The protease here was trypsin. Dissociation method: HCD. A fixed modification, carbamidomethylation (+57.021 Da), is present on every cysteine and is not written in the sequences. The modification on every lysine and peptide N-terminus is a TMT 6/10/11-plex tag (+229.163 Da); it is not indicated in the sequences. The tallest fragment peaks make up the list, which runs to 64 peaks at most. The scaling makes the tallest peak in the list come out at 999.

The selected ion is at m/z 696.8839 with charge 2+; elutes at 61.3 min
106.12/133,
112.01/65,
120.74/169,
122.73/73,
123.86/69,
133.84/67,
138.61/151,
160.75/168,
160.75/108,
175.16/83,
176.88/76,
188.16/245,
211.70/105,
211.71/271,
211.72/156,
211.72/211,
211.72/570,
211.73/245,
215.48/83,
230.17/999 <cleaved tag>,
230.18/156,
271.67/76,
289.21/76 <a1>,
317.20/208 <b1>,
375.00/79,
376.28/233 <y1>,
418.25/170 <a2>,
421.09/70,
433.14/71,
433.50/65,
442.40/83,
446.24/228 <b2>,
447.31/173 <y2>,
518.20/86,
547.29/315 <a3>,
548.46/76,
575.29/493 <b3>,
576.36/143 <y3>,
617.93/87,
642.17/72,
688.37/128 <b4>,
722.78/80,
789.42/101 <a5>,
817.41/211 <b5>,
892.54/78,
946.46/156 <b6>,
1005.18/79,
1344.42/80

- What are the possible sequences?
  SEELEEAK (secure)

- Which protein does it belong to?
  Myosin heavy chain, muscle (Mhc, P05661), residues 1382 to 1389 (not unique: other genes encoding it, 1).